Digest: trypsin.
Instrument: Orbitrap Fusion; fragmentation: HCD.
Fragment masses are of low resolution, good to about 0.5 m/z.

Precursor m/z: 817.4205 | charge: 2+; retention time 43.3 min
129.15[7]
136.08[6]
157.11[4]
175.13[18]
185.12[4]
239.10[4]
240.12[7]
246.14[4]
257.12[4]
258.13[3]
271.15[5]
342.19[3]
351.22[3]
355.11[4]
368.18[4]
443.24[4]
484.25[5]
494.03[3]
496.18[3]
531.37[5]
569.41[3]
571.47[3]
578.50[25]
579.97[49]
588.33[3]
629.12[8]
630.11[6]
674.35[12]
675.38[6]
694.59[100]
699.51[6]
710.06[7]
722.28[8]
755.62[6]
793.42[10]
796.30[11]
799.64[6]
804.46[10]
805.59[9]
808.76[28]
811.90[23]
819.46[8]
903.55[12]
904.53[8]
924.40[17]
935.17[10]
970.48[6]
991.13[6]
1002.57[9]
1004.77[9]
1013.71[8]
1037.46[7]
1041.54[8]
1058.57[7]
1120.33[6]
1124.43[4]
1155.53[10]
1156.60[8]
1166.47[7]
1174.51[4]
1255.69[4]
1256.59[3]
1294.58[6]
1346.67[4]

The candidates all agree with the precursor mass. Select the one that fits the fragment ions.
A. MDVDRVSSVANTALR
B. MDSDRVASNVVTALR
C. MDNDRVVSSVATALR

C - MDNDRVVSSVATALR.

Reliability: 99%
Annotated peaks:
157.11,y(1)-H2O
175.13,y(1)
271.15,y(2)-NH3
342.19,y(3)-NH3
531.37,y(5)
579.97,y(11) 2+
694.59,y(13) 2+
699.51,y(7)-H2O
804.46,y(8)
808.76,p-H2O 2+
903.55,y(9)
904.53,y(9) iso1
1002.57,y(10)
1174.51,b(11)
1255.69,y(12)-H2O
1256.59,y(12)-H2O iso1
1346.67,b(13)